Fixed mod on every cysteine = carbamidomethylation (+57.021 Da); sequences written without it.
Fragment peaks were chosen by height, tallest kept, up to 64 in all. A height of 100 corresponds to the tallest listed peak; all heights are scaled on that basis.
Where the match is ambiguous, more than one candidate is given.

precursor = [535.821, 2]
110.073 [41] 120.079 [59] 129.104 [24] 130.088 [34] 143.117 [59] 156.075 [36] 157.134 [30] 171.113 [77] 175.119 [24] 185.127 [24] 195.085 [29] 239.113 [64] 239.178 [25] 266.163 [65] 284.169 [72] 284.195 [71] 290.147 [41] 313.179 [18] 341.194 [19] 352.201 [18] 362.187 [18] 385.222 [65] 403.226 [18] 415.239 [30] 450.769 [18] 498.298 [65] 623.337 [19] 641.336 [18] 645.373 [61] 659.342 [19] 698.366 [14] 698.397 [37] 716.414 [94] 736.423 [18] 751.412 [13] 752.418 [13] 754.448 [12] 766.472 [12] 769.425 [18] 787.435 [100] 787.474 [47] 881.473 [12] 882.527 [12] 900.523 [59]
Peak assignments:
284.169  y(2)+ +HK
385.222  y(3)+ +T
498.298  y(4)+ +L
645.373  y(5)+ +F
716.414  y(6)+ +A
787.435  y(7)+ +A
900.523  y(8)+ +L
450.769  y(8)++
171.113  b(2)+ +GI
284.195  b(3)+ +L
787.474  b(8)+
130.088  y(1)-NH3+
266.163  y(2)-H2O+
698.397  y(6)-H2O+
769.425  y(7)-H2O+
882.527  y(8)-H2O+
143.117  a(2)+
157.134  internal-LA-CO
185.127  internal-LA
239.113  internal-TH
290.147  internal-AAF
110.073  Imm-H
120.079  Imm-F
Candidates:
1. GILAAFLTHK, 99%
PTMs: none
Monoisotopic mass: 1069.6284 Da
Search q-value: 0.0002
Source protein: UDP-glucose:glycoprotein glucosyltransferase 1 (Uggt2, E9Q4X2)
Position in protein: 782-791
Protein's organism: Mus musculus
Measured neutral mass: 1069.627 Da

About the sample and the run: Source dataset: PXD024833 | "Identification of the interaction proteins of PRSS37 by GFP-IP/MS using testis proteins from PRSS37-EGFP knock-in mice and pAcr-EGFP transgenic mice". The biological source of the sample is Mus musculus. The study seeks interaction partners of the testis serine protease PRSS37. GFP immunoprecipitations from testis lysates of PRSS37-EGFP knock-in heterozygous mice (three) were compared with those from pAcr-EGFP transgenic mice (three), which served as negative controls for nonspecific binding to anti-GFP beads. The sample: material: testis; genotype: PRSS37-EGFP knock-in heterozygous; extract: anti-GFP immunoprecipitation. Protease for the digest: trypsin. Instrument: TripleTOF 5600.